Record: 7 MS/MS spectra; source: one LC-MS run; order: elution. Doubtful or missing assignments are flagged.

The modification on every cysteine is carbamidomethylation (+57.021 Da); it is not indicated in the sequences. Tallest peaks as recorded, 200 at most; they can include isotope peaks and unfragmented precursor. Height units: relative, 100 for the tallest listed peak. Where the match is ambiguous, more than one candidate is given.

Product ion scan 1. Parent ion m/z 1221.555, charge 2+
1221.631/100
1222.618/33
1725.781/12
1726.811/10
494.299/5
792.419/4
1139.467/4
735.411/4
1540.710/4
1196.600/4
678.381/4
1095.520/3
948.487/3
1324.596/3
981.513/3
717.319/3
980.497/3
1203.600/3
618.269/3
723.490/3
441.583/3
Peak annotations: 494.299 [y_4], 678.381 [y_6 +P(ox)A], 735.411 [y_7 +G], 792.419 [y_8 +G], 980.497 [y_10 +ST], 1095.520 [y_11 +D], 1196.600 [y_12 +T], 1540.710 [y_15 +TDQ], 1725.781 [y_17 +GQ], 717.319 [b_7]
Assignment: AMQGTEVGQTDQTDSTGGP(ox)AFLSK
P(correct): 35%

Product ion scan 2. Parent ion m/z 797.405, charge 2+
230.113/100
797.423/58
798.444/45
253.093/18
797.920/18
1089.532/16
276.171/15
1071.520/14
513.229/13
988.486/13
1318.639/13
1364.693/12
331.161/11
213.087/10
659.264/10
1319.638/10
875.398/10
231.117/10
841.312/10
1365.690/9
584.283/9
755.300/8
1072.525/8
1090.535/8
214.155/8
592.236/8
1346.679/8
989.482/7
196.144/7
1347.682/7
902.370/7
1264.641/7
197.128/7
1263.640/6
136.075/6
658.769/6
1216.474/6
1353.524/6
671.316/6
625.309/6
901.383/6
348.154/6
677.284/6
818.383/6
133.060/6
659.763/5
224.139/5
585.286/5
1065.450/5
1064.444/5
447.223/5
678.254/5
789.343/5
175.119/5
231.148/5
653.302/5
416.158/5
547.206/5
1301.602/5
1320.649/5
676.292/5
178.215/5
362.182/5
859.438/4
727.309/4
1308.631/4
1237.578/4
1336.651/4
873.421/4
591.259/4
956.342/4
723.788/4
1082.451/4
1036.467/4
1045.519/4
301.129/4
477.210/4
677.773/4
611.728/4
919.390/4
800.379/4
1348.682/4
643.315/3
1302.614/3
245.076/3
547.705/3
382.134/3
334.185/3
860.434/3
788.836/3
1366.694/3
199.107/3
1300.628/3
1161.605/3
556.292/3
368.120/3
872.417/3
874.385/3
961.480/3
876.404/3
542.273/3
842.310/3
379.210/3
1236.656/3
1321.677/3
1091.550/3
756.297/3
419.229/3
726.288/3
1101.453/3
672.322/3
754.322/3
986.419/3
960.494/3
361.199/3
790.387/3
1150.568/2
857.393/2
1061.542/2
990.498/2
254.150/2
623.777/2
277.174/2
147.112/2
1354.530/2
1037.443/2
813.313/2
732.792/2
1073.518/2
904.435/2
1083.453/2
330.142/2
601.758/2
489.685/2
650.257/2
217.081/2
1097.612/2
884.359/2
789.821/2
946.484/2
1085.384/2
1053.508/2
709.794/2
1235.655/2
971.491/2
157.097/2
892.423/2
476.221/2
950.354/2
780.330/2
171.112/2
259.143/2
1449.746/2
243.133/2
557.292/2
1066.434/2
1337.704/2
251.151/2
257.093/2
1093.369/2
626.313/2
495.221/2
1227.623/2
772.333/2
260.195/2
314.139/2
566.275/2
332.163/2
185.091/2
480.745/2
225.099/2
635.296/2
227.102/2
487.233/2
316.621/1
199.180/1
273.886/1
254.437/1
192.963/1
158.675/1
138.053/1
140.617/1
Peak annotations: 133.060 [y_1 +N], 230.113 [y_2 +P], 331.161 [y_3 +T], 872.417 [y_8], 971.491 [y_9 +V], 1318.639 [y_12 +PSY], 276.171 [b_2 +FK], 859.438 [b_7], 946.484 [b_8 +S], 1150.568 [b_10 +FG], 1263.640 [b_11 +L], 1364.693 [b_12 +T], 213.087 [y_2-NH3], 314.139 [y_3-NH3], 1300.628 [y_12-H2O], 1301.602 [y_12-NH3], 259.143 [b_2-NH3], 1346.679 [b_12-H2O], 1235.655 [a_11], 330.142 [int(PSY-H2O)], 348.154 [int(PSY)], 419.229 [int(FGLT)], 447.223 [int(PSYV)], 584.283 [int(PSYVH)], 671.316 [int(PSYVHS)], 136.075 [immonium Y], 231.117 [y_2 isotope], 277.174 [b_2 isotope], 332.163 [y_3 isotope], 585.286 [int(PSYVH) isotope], 672.322 [int(PSYVHS) isotope], 860.434 [b_7 isotope], 1236.656 [a_11 isotope], 1264.641 [b_11 isotope], 1302.614 [y_12-NH3 isotope], 1319.638 [y_12 isotope], 1320.649 [y_12 2nd isotope], 1347.682 [b_12-H2O isotope], 1348.682 [b_12-H2O 2nd isotope], 1365.690 [b_12 isotope], 1366.694 [b_12 2nd isotope]
Assignment: FKPSYVHSFGLTPN
P(correct): 99%
Chemical formula: C76H108N18O20 | Matched intensity: 33%

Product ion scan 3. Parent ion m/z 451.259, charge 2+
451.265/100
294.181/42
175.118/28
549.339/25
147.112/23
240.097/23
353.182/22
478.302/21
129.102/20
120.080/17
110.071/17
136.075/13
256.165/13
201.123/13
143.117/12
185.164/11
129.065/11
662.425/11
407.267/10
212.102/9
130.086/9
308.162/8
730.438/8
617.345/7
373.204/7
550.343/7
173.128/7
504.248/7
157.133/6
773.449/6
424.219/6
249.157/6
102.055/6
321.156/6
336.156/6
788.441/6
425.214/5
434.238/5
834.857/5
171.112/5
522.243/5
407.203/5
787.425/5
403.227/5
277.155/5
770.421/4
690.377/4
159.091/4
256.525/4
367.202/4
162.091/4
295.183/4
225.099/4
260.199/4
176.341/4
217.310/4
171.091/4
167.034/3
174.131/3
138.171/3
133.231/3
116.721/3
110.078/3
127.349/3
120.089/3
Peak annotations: 147.112 [y_1 +K], 294.181 [y_2 +F], 407.267 [y_3 +I], 478.302 [y_4 +A], 549.339 [y_5 +A], 662.425 [y_6 +L], 240.097 [b_2 +(pyro)-EQ], 353.182 [b_3 +L], 424.219 [b_4 +A], 129.102 [y_1-H2O], 130.086 [y_1-NH3], 277.155 [y_2-NH3], 773.449 [y_7-NH3], 336.156 [b_3-NH3], 212.102 [a_2], 256.165 [int(LAA)], 102.055 [immonium E], 120.080 [immonium F], 295.183 [y_2 isotope], 550.343 [y_5 isotope]
Assignment: (pyro)-EQLAAIFK
P(correct): 75%

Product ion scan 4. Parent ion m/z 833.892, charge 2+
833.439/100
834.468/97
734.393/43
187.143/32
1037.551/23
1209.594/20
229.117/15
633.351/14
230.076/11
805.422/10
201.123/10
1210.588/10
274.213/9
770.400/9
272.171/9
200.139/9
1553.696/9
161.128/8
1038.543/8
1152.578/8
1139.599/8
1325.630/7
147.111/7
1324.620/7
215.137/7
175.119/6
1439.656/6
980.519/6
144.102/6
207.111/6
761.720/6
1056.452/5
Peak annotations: 161.128 [y_1 +K(me)], 274.213 [y_2 +L], 633.351 [y_5 +TEE], 734.393 [y_6 +T], 980.519 [y_8 +FV], 1037.551 [y_9 +G], 1152.578 [y_10 +D], 1209.594 [y_11 +G], 1324.620 [y_12 +D], 1553.696 [y_14 +DN], 229.117 [b_2 +ID], 144.102 [y_1-NH3], 201.123 [a_2], 230.076 [int(DN)], 1210.588 [y_11 isotope], 1325.630 [y_12 isotope]
Assignment: IDNDGDGFVTTEELK(me)
P(correct): 40%
Alternatives: IDNDGDGFVTTE(me)ELK (20%); IDNDGDGFVTTEE(me)LK (20%)
The peaks do not settle the modification site.

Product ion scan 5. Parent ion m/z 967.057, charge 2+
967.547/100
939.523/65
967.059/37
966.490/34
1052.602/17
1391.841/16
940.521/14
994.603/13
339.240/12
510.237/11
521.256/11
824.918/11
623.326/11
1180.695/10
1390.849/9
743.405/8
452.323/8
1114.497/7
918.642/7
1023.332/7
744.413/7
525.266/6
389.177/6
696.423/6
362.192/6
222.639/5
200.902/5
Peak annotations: 743.405 [y_7], 939.523 [y_9 +PV], 1052.602 [y_10 +I], 1180.695 [y_11 +K], 1390.849 [y_13 +PI], 994.603 [b_10], 525.266 [b_6-H2O], 967.059 [parent 2+], 339.240 [int(PIK)], 452.323 [int(PIKI)], 744.413 [y_7 isotope], 940.521 [y_9 isotope], 1391.841 [y_13 isotope]
Assignment: VLDSGAPIKIPVGPE(me)TLGR
P(correct): 25%
Alternatives: VLDSGAPIKIPVGPETLGR(me) (10%)
The peaks do not settle the modification site.

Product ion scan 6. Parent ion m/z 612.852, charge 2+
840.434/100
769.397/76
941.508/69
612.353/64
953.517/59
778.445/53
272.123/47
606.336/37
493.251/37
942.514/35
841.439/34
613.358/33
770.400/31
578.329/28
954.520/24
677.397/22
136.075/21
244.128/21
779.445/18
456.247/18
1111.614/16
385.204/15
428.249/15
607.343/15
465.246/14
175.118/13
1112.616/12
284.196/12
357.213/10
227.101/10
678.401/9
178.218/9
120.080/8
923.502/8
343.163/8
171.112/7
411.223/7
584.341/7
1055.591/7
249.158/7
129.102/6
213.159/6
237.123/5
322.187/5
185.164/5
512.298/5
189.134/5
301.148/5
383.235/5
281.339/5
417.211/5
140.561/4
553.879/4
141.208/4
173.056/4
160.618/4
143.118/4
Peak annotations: 175.118 [y_1 +R], 465.246 [y_3 +FE(me)], 578.329 [y_4 +L], 677.397 [y_5 +V], 778.445 [y_6 +T], 941.508 [y_7 +Y], 1111.614 [y_9 +GI], 171.112 [b_2 +LG], 284.196 [b_3 +I], 301.148 [y_2-NH3], 923.502 [y_7-H2O], 143.118 [a_2], 120.080 [immonium F], 136.075 [immonium Y], 678.401 [y_5 isotope], 779.445 [y_6 isotope], 942.514 [y_7 isotope], 1112.616 [y_9 isotope]
Assignment: LGIYTVLFE(me)R
P(correct): 80%
Alternatives: LGIYTVLFER(me) (5%)
The peaks do not settle the modification site.

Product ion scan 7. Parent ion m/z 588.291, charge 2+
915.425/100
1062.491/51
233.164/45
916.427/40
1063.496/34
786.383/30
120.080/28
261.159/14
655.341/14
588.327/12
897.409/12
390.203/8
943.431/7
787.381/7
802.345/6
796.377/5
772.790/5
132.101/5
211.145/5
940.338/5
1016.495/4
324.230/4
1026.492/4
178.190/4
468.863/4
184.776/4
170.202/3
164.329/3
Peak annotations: 655.341 [y_6], 786.383 [y_7 +M], 915.425 [y_8 +E], 1062.491 [y_9 +F], 261.159 [b_2 +LF], 390.203 [b_3 +E], 897.409 [y_8-H2O], 233.164 [a_2], 120.080 [immonium F], 787.381 [y_7 isotope], 916.427 [y_8 isotope], 1063.496 [y_9 isotope]
Assignment: LFEMQPVSD(-h2o)K
P(correct): 30%
Alternatives: LFEMQPVS(-h2o)DK (10%)
The peaks do not settle the modification site.

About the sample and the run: This sample is of Homo sapiens origin. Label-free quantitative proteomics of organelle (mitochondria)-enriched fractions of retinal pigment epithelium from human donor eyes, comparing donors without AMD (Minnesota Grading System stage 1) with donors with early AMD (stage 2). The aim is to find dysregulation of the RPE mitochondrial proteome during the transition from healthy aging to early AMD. The digesting enzyme was trypsin. Spectra from Orbitrap Fusion Lumos.